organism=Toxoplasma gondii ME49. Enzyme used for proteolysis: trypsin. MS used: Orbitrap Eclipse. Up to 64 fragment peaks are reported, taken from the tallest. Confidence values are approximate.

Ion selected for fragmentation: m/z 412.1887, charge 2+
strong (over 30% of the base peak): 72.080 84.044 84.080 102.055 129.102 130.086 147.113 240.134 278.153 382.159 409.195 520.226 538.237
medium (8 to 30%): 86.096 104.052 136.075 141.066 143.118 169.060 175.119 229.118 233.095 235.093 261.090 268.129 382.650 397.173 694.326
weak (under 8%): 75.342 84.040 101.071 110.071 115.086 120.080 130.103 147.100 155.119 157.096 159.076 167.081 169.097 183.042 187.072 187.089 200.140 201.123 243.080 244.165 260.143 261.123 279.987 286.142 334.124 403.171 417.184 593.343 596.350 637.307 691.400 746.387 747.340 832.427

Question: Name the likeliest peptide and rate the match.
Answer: EGVEMMK
Match confidence: high, 99%
Close rivals: nothing close

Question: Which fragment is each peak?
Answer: imm V at 72.080, imm E-H2O at 84.044, imm K-NH3 at 84.080, a1 at 102.055, imm M at 104.052, y1-H2O at 129.102, y1-NH3 at 130.086, y1 at 147.113, int(GV) at 157.096, a2 at 159.076, b2-H2O at 169.060, b2 at 187.072, int(VE-CO) at 201.123, int(VE) at 229.118, int(EM-CO) at 233.095, int(EM-H2O) at 243.080, y2-H2O at 260.143, int(EM) at 261.090, b3-H2O at 268.129, y2 at 278.153, b3 at 286.142, b4-H2O at 397.173, y3 at 409.195, int(GVEM) at 417.184, y4-H2O at 520.226, y4 at 538.237, y5 at 637.307, y6 at 694.326

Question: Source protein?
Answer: Succinate dehydrogenase [ubiquinone] flavoprotein subunit, mitochondrial (TGME49_215590, A0A125YI83), residues 554 to 560.